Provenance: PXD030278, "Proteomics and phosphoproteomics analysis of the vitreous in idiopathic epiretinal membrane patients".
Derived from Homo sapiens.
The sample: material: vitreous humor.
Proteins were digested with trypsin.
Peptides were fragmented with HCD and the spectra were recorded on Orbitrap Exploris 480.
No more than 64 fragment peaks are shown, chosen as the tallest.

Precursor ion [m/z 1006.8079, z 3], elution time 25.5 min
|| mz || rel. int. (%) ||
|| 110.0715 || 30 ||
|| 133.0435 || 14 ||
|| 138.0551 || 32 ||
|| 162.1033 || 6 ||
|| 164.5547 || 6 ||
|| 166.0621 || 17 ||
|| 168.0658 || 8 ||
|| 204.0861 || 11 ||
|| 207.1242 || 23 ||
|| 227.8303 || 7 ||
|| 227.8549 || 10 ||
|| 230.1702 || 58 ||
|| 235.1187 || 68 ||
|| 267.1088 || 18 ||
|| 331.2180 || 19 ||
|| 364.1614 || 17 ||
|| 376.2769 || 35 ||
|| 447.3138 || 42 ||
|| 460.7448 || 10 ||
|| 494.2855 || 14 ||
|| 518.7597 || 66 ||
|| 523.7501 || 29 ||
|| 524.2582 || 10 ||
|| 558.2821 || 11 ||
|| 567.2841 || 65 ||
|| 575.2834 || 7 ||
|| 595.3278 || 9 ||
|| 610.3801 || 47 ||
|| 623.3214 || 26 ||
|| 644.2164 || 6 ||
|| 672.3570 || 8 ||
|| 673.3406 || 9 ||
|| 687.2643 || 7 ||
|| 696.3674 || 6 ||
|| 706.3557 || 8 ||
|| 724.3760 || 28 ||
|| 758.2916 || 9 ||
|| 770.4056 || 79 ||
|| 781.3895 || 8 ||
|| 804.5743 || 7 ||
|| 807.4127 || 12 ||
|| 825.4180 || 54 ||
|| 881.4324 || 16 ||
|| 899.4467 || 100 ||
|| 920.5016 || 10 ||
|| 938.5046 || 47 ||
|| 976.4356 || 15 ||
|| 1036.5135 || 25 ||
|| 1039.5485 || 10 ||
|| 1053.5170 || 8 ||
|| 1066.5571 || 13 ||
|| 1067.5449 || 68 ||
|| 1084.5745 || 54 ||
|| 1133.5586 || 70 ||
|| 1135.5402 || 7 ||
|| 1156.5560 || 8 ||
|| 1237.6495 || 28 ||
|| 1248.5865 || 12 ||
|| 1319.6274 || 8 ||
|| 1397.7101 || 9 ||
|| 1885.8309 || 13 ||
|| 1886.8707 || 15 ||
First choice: (tmt)-TYETTLEK(ac)C(cam)C(cam)AAADPHEC(cam)YAK(tmt) 0.90
Mods: a TMT 6/10/11-plex tag on the N-terminus, acetylation on K8, carbamidomethylation on C9, carbamidomethylation on C10, carbamidomethylation on C18 and a TMT 6/10/11-plex tag on K21
Formula: C123[13C]8H202N30[15N]2O43S3
Calculated mass: 3017.3975 Da
Mass error: +1.5 ppm
Backbone bonds with an ion: 17 of 20
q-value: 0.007
From protein: Albumin (ALB, P02768)
Organism: Homo sapiens
Neutral mass: 3017.402 Da
Residues the ladder does not order: C9-A12
Peak assignments: 110.0715 [immonium H] | 133.0435 [immonium C(cam)] | 207.1242 [internal-PH-CO] | 230.1702 [cleaved tag] | 235.1187 [internal-PH] | 267.1088 [internal-HE] | 331.2180 [b1] | 364.1614 [internal-PHE] | 376.2769 [y1] | 447.3138 [y2] | 494.2855 [b2] | 518.7597 [y6(2+)] | 558.2821 [y7-H2O(2+)] | 567.2841 [y7(2+)] | 595.3278 [a3] | 610.3801 [y3] | 623.3214 [b3] | 706.3557 [b4-H2O] | 724.3760 [b4] | 758.2916 [internal-PHEC(cam)YA] | 770.4056 [y4] | 807.4127 [b5-H2O] | 825.4180 [b5] | 881.4324 [y5-H2O] | 899.4467 [y5] | 920.5016 [b6-H2O] | 938.5046 [b6] | 976.4356 [y14(2+)] | 1036.5135 [y6] | 1039.5485 [a7] | 1067.5449 [b7] | 1133.5586 [y7] | 1237.6495 [b8] | 1248.5865 [y8] | 1319.6274 [y9] | 1885.8309 [b14]